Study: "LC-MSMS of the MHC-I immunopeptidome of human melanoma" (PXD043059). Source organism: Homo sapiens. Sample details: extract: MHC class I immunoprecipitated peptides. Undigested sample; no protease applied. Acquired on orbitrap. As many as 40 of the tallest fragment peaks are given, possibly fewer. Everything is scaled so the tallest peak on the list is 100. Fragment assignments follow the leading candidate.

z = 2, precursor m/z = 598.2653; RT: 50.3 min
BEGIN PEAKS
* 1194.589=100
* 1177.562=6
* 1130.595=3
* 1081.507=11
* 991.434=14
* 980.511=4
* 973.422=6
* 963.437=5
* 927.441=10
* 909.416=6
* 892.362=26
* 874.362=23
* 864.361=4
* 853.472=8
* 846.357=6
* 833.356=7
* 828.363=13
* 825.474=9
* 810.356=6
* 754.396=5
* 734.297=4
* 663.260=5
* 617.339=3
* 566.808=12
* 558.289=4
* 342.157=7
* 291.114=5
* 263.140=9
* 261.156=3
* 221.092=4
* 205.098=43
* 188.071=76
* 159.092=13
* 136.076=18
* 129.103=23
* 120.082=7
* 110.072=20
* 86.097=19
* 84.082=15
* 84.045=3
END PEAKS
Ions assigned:
y1+	205.098
b9+	892.362
b9-H2O+	874.362
imm H	110.072
imm Y	136.076
b10+	991.434
b9-CH4SO+	828.363
imm W	159.092
b10-H2O+	973.422
a10+	963.437
b6+	663.260
a9+	864.361
Shortlist: {"GTYM[Oxidation]GHTGAVW": 0.90}
Chemical formula: C53H74N14O16S
Cleavages seen: 3 of 10
Taxon: Homo sapiens
Precursor neutral mass: 1194.516 Da